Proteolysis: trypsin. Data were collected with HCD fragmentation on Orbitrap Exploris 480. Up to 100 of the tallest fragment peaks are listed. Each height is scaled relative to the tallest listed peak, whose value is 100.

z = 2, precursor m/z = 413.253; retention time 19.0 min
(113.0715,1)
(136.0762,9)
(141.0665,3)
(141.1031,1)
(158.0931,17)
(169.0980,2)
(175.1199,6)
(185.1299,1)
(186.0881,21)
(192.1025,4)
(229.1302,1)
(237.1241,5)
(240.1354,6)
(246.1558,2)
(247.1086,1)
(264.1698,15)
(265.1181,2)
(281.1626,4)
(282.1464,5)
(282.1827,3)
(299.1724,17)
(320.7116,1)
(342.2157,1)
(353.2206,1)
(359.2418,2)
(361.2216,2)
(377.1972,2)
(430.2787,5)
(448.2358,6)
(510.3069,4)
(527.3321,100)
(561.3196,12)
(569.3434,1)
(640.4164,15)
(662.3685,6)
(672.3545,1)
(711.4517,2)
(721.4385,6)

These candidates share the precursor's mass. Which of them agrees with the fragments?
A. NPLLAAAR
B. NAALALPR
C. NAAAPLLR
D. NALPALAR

Answer: D (NALPALAR). b and y ions that find a matching peak: 3 for A, 5 for B, 5 for C and 11 for D.

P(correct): 99%
Peak identities: internal PA-CO (141.1031), a2 (158.0931), internal PA (169.0980), y1 (175.1199), internal AL (185.1299), b2 (186.0881), y2-NH3 (229.1302), y2 (246.1558), y5++ (264.1698), b3-H2O (281.1626), b3-NH3 (282.1464), internal ALP (282.1827), b3 (299.1724), y6++ (320.7116), y3-NH3 (342.2157), internal ALPA (353.2206), y3 (359.2418), y4 (430.2787), y5-NH3 (510.3069), y5 (527.3321), y6 (640.4164), y7 (711.4517)
Further peaks fit a co-eluting peptide: YTLAMAR, 2+, precursor 413.22. Ions: b2 (265.1181), y3 (377.1972), y4 (448.2358), y5 (561.3196), y6 (662.3685)